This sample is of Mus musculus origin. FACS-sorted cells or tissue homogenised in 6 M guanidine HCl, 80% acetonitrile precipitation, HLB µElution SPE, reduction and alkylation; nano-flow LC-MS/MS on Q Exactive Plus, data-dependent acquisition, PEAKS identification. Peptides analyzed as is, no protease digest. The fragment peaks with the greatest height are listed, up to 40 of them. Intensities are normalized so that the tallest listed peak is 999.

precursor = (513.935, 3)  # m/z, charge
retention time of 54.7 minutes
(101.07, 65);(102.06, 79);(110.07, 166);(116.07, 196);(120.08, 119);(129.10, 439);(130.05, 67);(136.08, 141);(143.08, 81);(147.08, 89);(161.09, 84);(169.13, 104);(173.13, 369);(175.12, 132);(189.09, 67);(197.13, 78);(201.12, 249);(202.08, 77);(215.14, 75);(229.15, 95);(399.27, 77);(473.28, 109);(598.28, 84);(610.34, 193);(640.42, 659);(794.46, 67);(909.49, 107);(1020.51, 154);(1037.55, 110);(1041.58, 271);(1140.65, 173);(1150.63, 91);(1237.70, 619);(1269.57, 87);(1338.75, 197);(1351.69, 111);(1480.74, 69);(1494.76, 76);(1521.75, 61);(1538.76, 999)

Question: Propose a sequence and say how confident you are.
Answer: STSNIQDALHGQLR 99%

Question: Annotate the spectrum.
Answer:
175.12	y(1) +R
473.28	y(4) +GQL
610.34	y(5) +H
794.46	y(7) +AL
909.49	y(8) +D
1037.55	y(9) +Q
1150.63	y(10) +I
1351.69	y(12) +SN
189.09	b(2) +ST
1020.51	y(9)-NH3
161.09	a(2)
101.07	Imm-Q
110.07	Imm-H

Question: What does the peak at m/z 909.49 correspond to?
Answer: At m/z 909.49: y(8), corresponding to the last 8 residues (DALHGQLR), charge 1+.

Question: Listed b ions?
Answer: b2.